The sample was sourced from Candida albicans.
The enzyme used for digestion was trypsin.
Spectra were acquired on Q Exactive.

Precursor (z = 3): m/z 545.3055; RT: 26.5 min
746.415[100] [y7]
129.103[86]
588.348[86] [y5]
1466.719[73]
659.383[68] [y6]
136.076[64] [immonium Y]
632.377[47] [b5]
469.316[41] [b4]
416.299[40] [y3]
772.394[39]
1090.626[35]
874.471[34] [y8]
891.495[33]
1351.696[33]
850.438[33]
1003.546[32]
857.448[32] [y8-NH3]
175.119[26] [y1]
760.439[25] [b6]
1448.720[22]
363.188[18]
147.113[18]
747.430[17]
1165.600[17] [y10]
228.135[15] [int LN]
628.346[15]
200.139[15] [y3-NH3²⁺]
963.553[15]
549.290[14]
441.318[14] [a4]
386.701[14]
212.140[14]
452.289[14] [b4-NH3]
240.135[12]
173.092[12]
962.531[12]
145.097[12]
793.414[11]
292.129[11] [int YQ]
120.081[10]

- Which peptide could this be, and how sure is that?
  KLNIYQQSAGDLKR
Conf.: 99%